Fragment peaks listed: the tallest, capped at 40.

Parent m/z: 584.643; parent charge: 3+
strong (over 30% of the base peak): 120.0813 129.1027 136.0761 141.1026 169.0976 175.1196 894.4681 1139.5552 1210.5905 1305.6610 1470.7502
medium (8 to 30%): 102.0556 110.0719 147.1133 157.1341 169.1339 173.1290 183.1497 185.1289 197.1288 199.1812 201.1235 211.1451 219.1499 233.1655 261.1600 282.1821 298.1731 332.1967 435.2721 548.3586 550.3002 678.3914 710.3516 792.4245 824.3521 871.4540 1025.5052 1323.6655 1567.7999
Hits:
1. PAIFLANMSEKDFIR: 0.90
Molecular formula: C80H126N20O22S; Bonds covered: 11 of 14; Residues the ladder does not order: P1-A2, S9-E10, F13-I14
Assigned peaks: 175.1196 is y1, 435.2721 is y3, 550.3002 is y4, 678.3914 is y5, 894.4681 is y7, 1025.5052 is y8, 1139.5552 is y9, 1210.5905 is y10, 1323.6655 is y11, 1470.7502 is y12, 792.4245 is y13++, 169.0976 is b2, 282.1821 is b3, 1305.6610 is y11-H2O, 141.1026 is a2, 157.1341 is int(AI-CO), 185.1289 is int(AI), 233.1655 is int(IF-CO), 261.1600 is int(IF), 332.1967 is int(AIF), 102.0556 is imm. E, 120.0813 is imm. F

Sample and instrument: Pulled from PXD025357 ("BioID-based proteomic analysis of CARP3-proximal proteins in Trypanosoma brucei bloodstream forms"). The sample was obtained from Trypanosoma brucei. Recorded for this sample: material: cells; time: bloodstream form. Proteins were subjected to digestion with trypsin. Mass spectrometer: Q Exactive. Peaks come from MaxQuant's processed lists, in which most multiply charged fragments are given as 1+.